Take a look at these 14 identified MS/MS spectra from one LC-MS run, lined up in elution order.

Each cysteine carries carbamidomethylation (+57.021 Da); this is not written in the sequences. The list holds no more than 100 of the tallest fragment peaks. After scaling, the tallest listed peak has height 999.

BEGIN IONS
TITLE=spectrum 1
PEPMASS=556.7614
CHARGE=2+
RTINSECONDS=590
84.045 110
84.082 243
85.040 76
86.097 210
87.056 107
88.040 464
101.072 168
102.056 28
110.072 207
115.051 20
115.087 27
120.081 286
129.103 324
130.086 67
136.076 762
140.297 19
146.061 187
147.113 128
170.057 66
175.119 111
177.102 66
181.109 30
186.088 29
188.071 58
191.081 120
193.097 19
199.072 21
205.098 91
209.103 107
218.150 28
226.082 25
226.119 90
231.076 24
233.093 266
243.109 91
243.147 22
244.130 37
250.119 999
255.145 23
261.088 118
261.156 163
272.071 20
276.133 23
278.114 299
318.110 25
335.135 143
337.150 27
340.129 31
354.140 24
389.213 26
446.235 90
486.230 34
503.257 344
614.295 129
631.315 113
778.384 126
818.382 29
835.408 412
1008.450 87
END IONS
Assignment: NYGFQGGQNK, 99%
Molecular formula: C48H69N15O16
Precursor mass error: +3.2 ppm
Residues whose order the peaks leave open: N1-Y2
Peak identities:
| m/z | ion |
|---|---|
| 84.045 | Imm-Q-NH3 |
| 84.082 | Imm-K-NH3 |
| 87.056 | a1 |
| 101.072 | Imm-Q |
| 115.051 | int. GG |
| 120.081 | Imm-F |
| 129.103 | y1-H2O |
| 130.086 | y1-NH3 |
| 136.076 | Imm-Y |
| 147.113 | y1 |
| 177.102 | int. GF-CO |
| 186.088 | int. QG |
| 205.098 | int. GF |
| 243.109 | int. QN |
| 243.147 | y2-H2O |
| 244.130 | y2-NH3 |
| 250.119 | a2 |
| 261.088 | b2-NH3 |
| 261.156 | y2 |
| 276.133 | int. FQ |
| 278.114 | b2 |
| 318.110 | b3-NH3 |
| 335.135 | b3 |
| 389.213 | y3 |
| 446.235 | y4 |
| 486.230 | y5-NH3 |
| 503.257 | y5 |
| 614.295 | y6-NH3 |
| 631.315 | y6 |
| 778.384 | y7 |
| 818.382 | y8-NH3 |
| 835.408 | y8 |

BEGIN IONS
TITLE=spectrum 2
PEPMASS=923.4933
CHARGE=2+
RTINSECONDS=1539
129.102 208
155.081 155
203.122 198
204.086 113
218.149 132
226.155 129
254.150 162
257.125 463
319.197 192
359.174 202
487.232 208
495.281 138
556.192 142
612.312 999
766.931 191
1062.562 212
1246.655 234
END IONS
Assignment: MVQQLGKGEAAALTETAK, 90%
Molecular formula: C78H136N22O27S
Precursor mass error: +3.0 ppm
Residues whose order the peaks leave open: M1-Q3, G6-E15, A17-K18
Peak identities:
| m/z | ion |
|---|---|
| 129.102 | y1-H2O |
| 203.122 | a2 |
| 218.149 | y2 |
| 319.197 | y3 |
| 359.174 | b3 |
| 487.232 | b4 |
| 1246.655 | y13 |

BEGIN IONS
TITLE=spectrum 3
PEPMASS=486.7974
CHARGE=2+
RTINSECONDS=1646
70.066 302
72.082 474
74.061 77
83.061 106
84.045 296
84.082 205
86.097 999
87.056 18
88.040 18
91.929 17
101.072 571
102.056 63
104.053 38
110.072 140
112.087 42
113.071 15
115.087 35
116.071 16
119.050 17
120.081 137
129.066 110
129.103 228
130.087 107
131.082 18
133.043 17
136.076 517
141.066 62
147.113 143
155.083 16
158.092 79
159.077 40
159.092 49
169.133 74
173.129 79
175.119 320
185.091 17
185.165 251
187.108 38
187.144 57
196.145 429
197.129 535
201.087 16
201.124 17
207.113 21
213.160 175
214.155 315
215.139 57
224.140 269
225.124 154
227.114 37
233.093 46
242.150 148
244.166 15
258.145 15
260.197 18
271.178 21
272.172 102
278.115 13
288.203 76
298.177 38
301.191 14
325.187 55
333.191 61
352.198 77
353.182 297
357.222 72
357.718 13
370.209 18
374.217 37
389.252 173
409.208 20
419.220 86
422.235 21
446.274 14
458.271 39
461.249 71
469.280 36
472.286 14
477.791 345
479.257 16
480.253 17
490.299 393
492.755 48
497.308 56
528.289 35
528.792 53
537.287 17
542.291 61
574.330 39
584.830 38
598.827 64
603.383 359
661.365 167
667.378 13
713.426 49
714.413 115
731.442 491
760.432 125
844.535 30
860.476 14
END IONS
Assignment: QLQLTTIR, 99%
Molecular formula: C42H77N13O13
Precursor mass error: +4.0 ppm
Residues whose order the peaks leave open: Q1-L2
Peak identities:
| m/z | ion |
|---|---|
| 74.061 | Imm-T |
| 84.045 | Imm-Q-NH3 |
| 86.097 | Imm-L/I |
| 101.072 | a1 |
| 112.087 | Imm-R-NH3 |
| 158.092 | y1-NH3 |
| 175.119 | y1 |
| 187.144 | int. LT-CO |
| 197.129 | int. LT-H2O |
| 214.155 | a2 |
| 215.139 | int. LT |
| 224.140 | b2-H2O |
| 225.124 | b2-NH3 |
| 242.150 | b2 |
| 271.178 | y2-NH3 |
| 288.203 | y2 |
| 352.198 | b3-H2O |
| 353.182 | b3-NH3 |
| 357.222 | y6-H2O^2 |
| 370.209 | b3 |
| 389.252 | y3 |
| 472.286 | y4-H2O |
| 477.791 | precursor-H2O^2 |
| 490.299 | y4 |
| 603.383 | y5 |
| 667.378 | b6-H2O |
| 713.426 | y6-H2O |
| 714.413 | y6-NH3 |
| 731.442 | y6 |

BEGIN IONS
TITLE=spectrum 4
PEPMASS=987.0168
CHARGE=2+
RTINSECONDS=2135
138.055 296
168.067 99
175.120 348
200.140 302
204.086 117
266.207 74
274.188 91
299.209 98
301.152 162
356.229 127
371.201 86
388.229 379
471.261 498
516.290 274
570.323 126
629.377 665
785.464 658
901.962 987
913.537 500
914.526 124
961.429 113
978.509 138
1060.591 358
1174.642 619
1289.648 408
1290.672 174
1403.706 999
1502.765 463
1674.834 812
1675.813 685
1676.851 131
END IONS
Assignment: VAKGDVNDNFQGVLQNVR, 99%
Molecular formula: C84H137N27O28
Precursor mass error: +3.2 ppm
Residues whose order the peaks leave open: V1-A2, G12-V13
Peak identities:
| m/z | ion |
|---|---|
| 175.120 | y1 |
| 200.140 | int. AK |
| 274.188 | y2 |
| 299.209 | b3 |
| 301.152 | int. KGD |
| 356.229 | b4 |
| 371.201 | y3-NH3 |
| 388.229 | y3 |
| 471.261 | b5 |
| 516.290 | y4 |
| 570.323 | b6 |
| 629.377 | y5 |
| 785.464 | y7 |
| 901.962 | y16^2 |
| 913.537 | y8 |
| 978.509 | precursor-NH3^2 |
| 1060.591 | y9 |
| 1174.642 | y10 |
| 1289.648 | y11 |
| 1403.706 | y12 |
| 1502.765 | y13 |
| 1674.834 | y15 |

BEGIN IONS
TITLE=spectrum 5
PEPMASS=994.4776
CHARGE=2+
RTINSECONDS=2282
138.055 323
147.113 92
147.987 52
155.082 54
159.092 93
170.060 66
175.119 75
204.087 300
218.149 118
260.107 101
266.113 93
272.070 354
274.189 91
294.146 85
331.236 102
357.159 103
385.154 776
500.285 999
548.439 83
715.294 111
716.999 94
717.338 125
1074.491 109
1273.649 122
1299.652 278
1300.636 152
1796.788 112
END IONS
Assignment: [Gln->pyro-Glu]-QCIMQANAEYHQSILAK, 90%
Molecular formula: C85H134N24O27S2
Precursor mass error: +5.8 ppm
Residues whose order the peaks leave open: Q1-C2, M4-A6, N7-I14
Peak identities:
| m/z | ion |
|---|---|
| 147.113 | y1 |
| 218.149 | y2 |
| 272.070 | b2 |
| 331.236 | y3 |
| 357.159 | a3 |
| 385.154 | b3 |
| 715.294 | b6 |
| 1273.649 | y11 |

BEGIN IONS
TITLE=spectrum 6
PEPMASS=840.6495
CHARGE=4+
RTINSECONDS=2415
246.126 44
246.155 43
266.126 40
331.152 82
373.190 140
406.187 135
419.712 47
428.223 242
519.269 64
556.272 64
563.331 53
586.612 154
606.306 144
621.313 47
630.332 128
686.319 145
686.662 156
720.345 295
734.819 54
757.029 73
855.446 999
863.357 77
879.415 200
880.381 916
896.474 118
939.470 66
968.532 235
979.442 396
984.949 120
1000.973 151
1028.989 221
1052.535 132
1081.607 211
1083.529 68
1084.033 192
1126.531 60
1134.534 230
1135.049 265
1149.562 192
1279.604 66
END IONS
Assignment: NPHQALLHSGNRPEEACGLEGLVCNSLCAR, 90%
Molecular formula: C137H223N47O46S3
Precursor mass error: -0.8 ppm
Residues whose order the peaks leave open: N1-G18, L19-E20, A29-R30
Peak identities:
| m/z | ion |
|---|---|
| 246.155 | y2 |
| 331.152 | b3-H2O |
| 373.190 | int. LVC |
| 406.187 | y3 |
| 519.269 | y4 |
| 606.306 | y5 |
| 720.345 | y6 |
| 863.357 | y7-NH3 |
| 880.381 | y7 |
| 979.442 | y8 |
| 984.949 | b18^2 |
| 1134.534 | b21^2 |
| 1149.562 | y10 |

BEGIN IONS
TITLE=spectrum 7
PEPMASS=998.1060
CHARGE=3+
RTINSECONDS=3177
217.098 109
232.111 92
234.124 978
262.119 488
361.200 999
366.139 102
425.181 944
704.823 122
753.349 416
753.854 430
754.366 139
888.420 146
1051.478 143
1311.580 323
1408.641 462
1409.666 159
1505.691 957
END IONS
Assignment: NFYLDGQCVETCPPPYYHFQDWR, 90%
Molecular formula: C137H182N34O39S2
Precursor mass error: +7.2 ppm
Residues whose order the peaks leave open: N1-F2, L4-C12, P15-Y16, H18-D21, W22-R23
Peak identities:
| m/z | ion |
|---|---|
| 234.124 | a2 |
| 262.119 | b2 |
| 361.200 | y2 |
| 425.181 | b3 |
| 704.823 | y10^2 |
| 753.349 | y11^2 |
| 753.854 | y11^2 M+1 |
| 888.420 | y6 |
| 1051.478 | y7 |
| 1311.580 | y9 |
| 1408.641 | y10 |
| 1505.691 | y11 |

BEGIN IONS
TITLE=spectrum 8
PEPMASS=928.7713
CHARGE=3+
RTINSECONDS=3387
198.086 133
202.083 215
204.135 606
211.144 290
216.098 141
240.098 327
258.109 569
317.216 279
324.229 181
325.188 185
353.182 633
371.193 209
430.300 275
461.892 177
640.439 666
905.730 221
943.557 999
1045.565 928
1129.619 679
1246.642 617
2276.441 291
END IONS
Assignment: GTGSQCPTSQSESNSFWDTSPLLLGK, 90%
Molecular formula: C118H182N32O44S
Precursor mass error: +7.6 ppm
Residues whose order the peaks leave open: G1-G3, S4-F16, D18-S20, P21-L22, G25-K26
Peak identities:
| m/z | ion |
|---|---|
| 198.086 | b3-H2O |
| 202.083 | int. SN |
| 204.135 | y2 |
| 211.144 | int. PL |
| 216.098 | b3 |
| 317.216 | y3 |
| 324.229 | int. PLL |
| 430.300 | y4 |
| 640.439 | y6 |
| 943.557 | y9 |
| 1129.619 | y10 |

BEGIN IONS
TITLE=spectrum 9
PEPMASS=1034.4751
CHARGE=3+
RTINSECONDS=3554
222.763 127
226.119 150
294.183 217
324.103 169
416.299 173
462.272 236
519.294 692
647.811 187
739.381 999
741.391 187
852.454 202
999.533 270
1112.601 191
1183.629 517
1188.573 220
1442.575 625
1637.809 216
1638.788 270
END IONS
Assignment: YCGSGFHGSDNLFSNM[Oxidation]QALFIGYGPAFK, 90%
Molecular formula: C141H197N35O41S2
Precursor mass error: +6.0 ppm
Residues whose order the peaks leave open: Y1-C2, G3-F13, S14-Q17, G22-Y23, P25-A26, F27-K28
Peak identities:
| m/z | ion |
|---|---|
| 226.119 | int. GPA |
| 294.183 | y2 |
| 324.103 | b2 |
| 462.272 | y4 |
| 519.294 | y5 |
| 739.381 | y7 |
| 852.454 | y8 |
| 999.533 | y9 |
| 1112.601 | y10 |
| 1183.629 | y11 |
| 1442.575 | b13 |

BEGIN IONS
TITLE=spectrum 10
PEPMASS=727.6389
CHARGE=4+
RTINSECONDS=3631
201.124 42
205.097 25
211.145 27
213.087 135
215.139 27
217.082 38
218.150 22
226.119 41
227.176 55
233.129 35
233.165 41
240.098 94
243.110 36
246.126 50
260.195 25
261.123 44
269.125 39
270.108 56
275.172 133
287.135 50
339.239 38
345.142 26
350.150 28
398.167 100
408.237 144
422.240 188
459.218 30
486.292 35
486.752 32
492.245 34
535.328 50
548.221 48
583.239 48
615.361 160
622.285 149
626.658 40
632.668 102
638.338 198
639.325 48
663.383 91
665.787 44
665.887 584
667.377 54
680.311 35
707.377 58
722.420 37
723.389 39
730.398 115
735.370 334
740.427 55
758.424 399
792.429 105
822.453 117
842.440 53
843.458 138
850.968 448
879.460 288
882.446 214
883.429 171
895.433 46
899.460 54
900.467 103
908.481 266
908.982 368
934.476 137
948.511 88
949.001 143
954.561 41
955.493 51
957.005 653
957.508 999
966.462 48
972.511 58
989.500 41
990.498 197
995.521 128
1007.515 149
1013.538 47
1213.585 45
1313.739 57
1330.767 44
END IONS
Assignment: DKSGAYLFLPDGQGQPYVSLRPPFVR, 90%
Molecular formula: C135H203N35O37
Precursor mass error: +6.4 ppm
Residues whose order the peaks leave open: D1-A5, G14-Q15, P16-V18, S19-R21, P22-R26
Peak identities:
| m/z | ion |
|---|---|
| 201.124 | int. SL |
| 211.145 | int. LP |
| 213.087 | int. PD |
| 226.119 | b2-H2O |
| 233.129 | int. PY-CO |
| 243.110 | int. GQG |
| 261.123 | int. PY |
| 270.108 | int. PDG |
| 398.167 | int. PDGQ |
| 459.218 | b5 |
| 486.292 | y8^2 |
| 615.361 | y5 |
| 622.285 | b6 |
| 638.338 | y17^3 |
| 665.887 | y11^2 |
| 707.377 | a7 |
| 723.389 | precursor-NH3^4 |
| 735.370 | b7 |
| 758.424 | y13^2 |
| 822.453 | y14^2 |
| 842.440 | y15-NH3^2 |
| 850.968 | y15^2 |
| 882.446 | b8 |
| 908.481 | y16^2 |
| 908.982 | y16^2 M+1 |
| 954.561 | y8-NH3 |
| 957.005 | y17^2 |
| 957.508 | y17^2 M+1 |
| 995.521 | b9 |
| 1013.538 | y18^2 |
| 1313.739 | y11-NH3 |
| 1330.767 | y11 |

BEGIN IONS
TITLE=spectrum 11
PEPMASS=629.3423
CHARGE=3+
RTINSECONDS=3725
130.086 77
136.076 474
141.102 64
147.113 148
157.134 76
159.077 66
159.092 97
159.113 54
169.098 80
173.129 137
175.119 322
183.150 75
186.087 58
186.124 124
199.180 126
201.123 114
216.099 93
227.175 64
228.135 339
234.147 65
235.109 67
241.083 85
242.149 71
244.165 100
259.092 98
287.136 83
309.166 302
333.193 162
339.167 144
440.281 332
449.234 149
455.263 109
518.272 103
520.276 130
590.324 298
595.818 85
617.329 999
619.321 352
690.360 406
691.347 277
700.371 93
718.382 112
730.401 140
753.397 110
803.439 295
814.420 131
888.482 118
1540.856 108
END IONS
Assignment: VQLNLMDLASAIPASQSK, 99%
Molecular formula: C81H140N22O27S
Precursor mass error: +3.8 ppm
Residues whose order the peaks leave open: V1-Q2, L3-N4, L5-D7, L8-A9, S10-A11, S15-Q16
Peak identities:
| m/z | ion |
|---|---|
| 130.086 | y1-NH3 |
| 147.113 | y1 |
| 228.135 | b2 |
| 234.147 | y2 |
| 287.136 | int. ASQ |
| 309.166 | y6^2 |
| 449.234 | y4 |
| 455.263 | b4 |
| 520.276 | y5 |
| 617.329 | y6 |
| 730.401 | y7 |
| 814.420 | b7 |
| 888.482 | y9 |

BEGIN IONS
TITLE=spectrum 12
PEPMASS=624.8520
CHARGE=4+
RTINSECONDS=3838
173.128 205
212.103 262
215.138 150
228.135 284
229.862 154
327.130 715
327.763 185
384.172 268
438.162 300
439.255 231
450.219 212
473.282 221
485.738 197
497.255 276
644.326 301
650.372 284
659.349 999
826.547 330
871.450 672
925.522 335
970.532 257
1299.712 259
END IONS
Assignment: M[Oxidation]VHIFLNVVQPNDFPLDLIKK, 90%
Molecular formula: C117H186N28O30S
Precursor mass error: +7.1 ppm
Residues whose order the peaks leave open: M1-H3, L6-N7, V9-Q10, P11-F14, P15-K21
Peak identities:
| m/z | ion |
|---|---|
| 327.130 | int. PND |
| 384.172 | b3 |
| 439.255 | int. PLDL |
| 497.255 | b4 |
| 644.326 | b5 |
| 650.372 | y11^2 |
| 826.547 | y7 |
| 871.450 | b7 |
| 970.532 | b8 |
| 1299.712 | y11 |

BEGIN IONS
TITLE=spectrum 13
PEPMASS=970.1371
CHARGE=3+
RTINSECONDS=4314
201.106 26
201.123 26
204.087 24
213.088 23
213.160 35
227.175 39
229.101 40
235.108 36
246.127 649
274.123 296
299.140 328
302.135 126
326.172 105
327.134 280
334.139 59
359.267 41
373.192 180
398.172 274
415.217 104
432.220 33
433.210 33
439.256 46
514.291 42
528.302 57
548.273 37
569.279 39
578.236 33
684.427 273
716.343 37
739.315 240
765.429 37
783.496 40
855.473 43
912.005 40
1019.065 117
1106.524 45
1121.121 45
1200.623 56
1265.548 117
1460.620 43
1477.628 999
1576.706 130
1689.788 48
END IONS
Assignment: CLVGEFVSDVLLVPDNCQFFHQER, 90%
Molecular formula: C129H194N34O39S2
Precursor mass error: +7.2 ppm
Residues whose order the peaks leave open: C1-L2, G4-V10, P14-D15, N16-F19, Q22-R24
Peak identities:
| m/z | ion |
|---|---|
| 213.088 | int. PD |
| 213.160 | int. LV |
| 227.175 | int. LL |
| 246.127 | a2 |
| 274.123 | b2 |
| 302.135 | int. VSD |
| 334.139 | int. GEF |
| 373.192 | b3 |
| 415.217 | int. SDVL |
| 432.220 | y3 |
| 433.210 | int. VGEF |
| 569.279 | y4 |
| 716.343 | y5 |
| 739.315 | y11^2 |
| 1106.524 | b10 |
| 1265.548 | y9 |
| 1460.620 | y11-NH3 |
| 1477.628 | y11 |
| 1576.706 | y12 |
| 1689.788 | y13 |
Probably mixed in: YYALCGFGGVLSCGLTHTAVVPLDLVK, charge 3, m/z 970.84; its peaks: b2 327.134, y3 359.267, b3 398.172, y6 684.427, y7 783.496

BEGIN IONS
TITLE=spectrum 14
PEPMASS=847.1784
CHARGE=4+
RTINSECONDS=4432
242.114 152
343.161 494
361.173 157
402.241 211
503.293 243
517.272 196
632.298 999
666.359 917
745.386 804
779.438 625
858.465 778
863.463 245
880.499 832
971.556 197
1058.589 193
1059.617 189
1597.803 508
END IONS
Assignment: [Gln->pyro-Glu]-QKDVDKEFYLFPTVFDENESLLLDDNIR, 90%
Molecular formula: C154H229N35O51
Precursor mass error: +13.1 ppm
Residues whose order the peaks leave open: Q1-E19, N26-R28
Peak identities:
| m/z | ion |
|---|---|
| 343.161 | int. DNI |
| 402.241 | y3 |
| 517.272 | y4 |
| 632.298 | y5 |
| 745.386 | y6 |
| 858.465 | y7 |
| 971.556 | y8 |
| 1058.589 | y9 |

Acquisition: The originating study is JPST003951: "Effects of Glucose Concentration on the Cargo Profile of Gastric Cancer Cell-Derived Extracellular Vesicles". The material is from Mus musculus. Sample details: strain: GAN-KP gastric cancer cells; material: extracellular vesicles from conditioned medium. The proteins had been digested by trypsin. Instrument | Q Exactive.